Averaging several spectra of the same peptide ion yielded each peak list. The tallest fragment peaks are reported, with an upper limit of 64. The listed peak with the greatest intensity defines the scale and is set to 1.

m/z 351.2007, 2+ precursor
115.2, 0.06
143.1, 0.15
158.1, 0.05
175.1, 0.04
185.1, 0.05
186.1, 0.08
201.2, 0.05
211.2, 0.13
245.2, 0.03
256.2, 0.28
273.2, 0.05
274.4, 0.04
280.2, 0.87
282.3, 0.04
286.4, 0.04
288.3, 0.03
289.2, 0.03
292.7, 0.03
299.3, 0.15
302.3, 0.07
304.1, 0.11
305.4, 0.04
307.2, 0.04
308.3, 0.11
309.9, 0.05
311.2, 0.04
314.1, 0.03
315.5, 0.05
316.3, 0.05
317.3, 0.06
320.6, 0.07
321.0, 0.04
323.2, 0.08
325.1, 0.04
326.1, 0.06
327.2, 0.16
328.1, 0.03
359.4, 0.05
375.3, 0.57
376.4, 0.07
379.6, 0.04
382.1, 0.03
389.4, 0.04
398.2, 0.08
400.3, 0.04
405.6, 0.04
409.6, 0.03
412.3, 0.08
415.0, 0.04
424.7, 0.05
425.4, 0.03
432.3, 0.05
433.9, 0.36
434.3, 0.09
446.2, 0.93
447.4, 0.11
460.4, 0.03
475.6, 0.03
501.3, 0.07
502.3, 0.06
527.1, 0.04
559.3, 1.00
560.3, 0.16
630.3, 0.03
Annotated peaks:
143.1 → b2
158.1 → y1-NH3
175.1 → y1
256.2 → b3
280.2 → y5++
304.1 → y2
327.2 → b4
375.3 → y3
376.4 → y3 isotope
398.2 → b5
446.2 → y4
447.4 → y4 isotope
559.3 → y5
560.3 → y5 isotope
630.3 → y6
Plausible peptides:
1. AALAAER [secure, 99%]
Modifications: none | Theoretical neutral mass: 700.3868 Da | Intensity explained: 61% | Bonds covered: 6 of 6 | Stretches of unproven order: none

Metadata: Source species: Escherichia coli. For these spectra the fragmentation method was CID. Fragment tolerance: 0.5 m/z.